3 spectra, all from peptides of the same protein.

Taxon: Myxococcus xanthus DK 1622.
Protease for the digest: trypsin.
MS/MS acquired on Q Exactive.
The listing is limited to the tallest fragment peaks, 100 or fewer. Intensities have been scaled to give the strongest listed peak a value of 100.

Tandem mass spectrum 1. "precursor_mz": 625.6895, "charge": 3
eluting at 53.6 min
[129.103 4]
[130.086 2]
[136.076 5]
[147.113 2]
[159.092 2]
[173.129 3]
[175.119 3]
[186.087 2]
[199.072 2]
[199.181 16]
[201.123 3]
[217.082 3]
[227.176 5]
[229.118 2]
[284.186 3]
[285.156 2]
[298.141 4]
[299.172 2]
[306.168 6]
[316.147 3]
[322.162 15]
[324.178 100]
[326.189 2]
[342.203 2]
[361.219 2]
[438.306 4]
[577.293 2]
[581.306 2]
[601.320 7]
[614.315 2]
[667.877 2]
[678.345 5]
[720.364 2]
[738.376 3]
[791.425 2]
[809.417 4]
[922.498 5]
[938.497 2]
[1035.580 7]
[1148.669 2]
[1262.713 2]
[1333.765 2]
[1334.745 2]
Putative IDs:
- LLDTVANILIAHPEVEK [0.99]
Assignments: y1-H2O+ at 129.103 | y1-NH3+ at 130.086 | y1+ at 147.113 | a2+ at 199.181 | b2+ at 227.176 | VAN internal at 285.156 | ANI internal at 299.172 | b3+ at 342.203 | y5+ at 601.320 | y6-H2O+ at 720.364 | y6+ at 738.376 | y7+ at 809.417 | y8+ at 922.498 | y9+ at 1035.580 | y10+ at 1148.669 | y11+ at 1262.713 | y12+ at 1333.765
Apparently also in the isolation window: GAYDDTWQFITTDVSR [z=3] - y1+ at 175.119 | y3+ at 361.219 | y5+ at 577.293 | y6+ at 678.345 | y7+ at 791.425 | y8+ at 938.497

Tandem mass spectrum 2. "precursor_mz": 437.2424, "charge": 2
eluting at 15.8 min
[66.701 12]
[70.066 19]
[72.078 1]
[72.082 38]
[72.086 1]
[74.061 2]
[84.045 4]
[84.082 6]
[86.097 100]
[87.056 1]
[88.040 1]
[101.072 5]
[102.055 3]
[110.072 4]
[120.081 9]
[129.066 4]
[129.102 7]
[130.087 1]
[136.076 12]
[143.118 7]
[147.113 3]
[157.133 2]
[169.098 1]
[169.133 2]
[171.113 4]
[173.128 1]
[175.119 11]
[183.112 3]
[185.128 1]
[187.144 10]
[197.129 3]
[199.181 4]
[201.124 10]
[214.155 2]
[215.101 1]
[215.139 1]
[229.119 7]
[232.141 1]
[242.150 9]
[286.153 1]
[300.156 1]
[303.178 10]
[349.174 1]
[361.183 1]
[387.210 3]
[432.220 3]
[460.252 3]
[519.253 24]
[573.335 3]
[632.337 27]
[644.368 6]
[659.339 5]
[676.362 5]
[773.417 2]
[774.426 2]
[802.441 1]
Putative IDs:
- AGILSEQR [0.99]
Assignments: imm E-H2O at 84.045 | imm L/I at 86.097 | a2+ at 101.072 | imm E at 102.055 | b2+ at 129.066 | GI-CO internal at 143.118 | GI internal at 171.113 | LS-CO internal at 173.128 | y1+ at 175.119 | LS-H2O internal at 183.112 | LS internal at 201.124 | a3+ at 214.155 | b3+ at 242.150 | y2-NH3+ at 286.153 | y2+ at 303.178 | y3+ at 432.220 | y4+ at 519.253 | y5+ at 632.337 | y7+ at 802.441

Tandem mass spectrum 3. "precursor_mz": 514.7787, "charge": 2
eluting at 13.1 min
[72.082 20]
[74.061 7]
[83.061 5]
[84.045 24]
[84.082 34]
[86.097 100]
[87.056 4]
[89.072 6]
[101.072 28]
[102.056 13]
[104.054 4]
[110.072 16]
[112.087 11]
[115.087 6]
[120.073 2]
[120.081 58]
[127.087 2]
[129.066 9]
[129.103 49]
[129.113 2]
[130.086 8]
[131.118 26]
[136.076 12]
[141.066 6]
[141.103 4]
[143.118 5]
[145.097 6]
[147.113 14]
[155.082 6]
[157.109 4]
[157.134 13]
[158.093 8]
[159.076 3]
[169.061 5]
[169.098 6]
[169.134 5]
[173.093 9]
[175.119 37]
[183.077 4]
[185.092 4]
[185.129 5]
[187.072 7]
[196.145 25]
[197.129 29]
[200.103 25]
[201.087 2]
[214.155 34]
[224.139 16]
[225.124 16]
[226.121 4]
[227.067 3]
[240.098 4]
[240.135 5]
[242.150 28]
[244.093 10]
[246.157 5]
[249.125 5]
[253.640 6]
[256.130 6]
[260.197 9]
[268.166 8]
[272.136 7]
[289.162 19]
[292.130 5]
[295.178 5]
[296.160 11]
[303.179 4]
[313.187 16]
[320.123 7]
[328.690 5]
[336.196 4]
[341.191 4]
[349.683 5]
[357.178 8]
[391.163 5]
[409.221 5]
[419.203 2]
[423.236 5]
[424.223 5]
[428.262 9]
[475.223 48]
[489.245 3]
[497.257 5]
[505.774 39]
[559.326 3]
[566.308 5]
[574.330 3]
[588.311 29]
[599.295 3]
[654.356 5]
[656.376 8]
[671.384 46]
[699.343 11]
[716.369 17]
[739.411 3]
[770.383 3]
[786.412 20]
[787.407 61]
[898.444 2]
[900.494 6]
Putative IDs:
- QLAQIGENR [0.99]
Assignments: imm E-H2O at 84.045 | imm L/I at 86.097 | imm N at 87.056 | a1+ at 101.072 | imm E at 102.056 | imm R-NH3 at 112.087 | imm R at 129.113 | y1-H2O+ at 157.109 | LA-CO internal at 157.134 | y1-NH3+ at 158.093 | GE-CO internal at 159.076 | GE-H2O internal at 169.061 | y1+ at 175.119 | LA internal at 185.129 | GE internal at 187.072 | AQ internal at 200.103 | a2+ at 214.155 | b2-H2O+ at 224.139 | b2-NH3+ at 225.124 | b2+ at 242.150 | EN internal at 244.093 | y2-NH3+ at 272.136 | y2+ at 289.162 | b3-H2O+ at 295.178 | b3-NH3+ at 296.160 | b3+ at 313.187 | y6-H2O++ at 349.683 | b4-H2O+ at 423.236 | b4-NH3+ at 424.223 | y4+ at 475.223 | p-H2O++ at 505.774 | y5+ at 588.311 | y6-NH3+ at 699.343 | y6+ at 716.369 | y7-NH3+ at 770.383 | y7+ at 787.407 | y8+ at 900.494

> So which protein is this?
OmpA domain protein (MXAN_5042, Q1D2C6).

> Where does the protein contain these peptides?
AGILSEQR (168-175), QLAQIGENR (503-511), LLDTVANILIAHPEVEK (534-550).

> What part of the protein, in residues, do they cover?
The protein has 640 residues and they cover 34 of them (5%).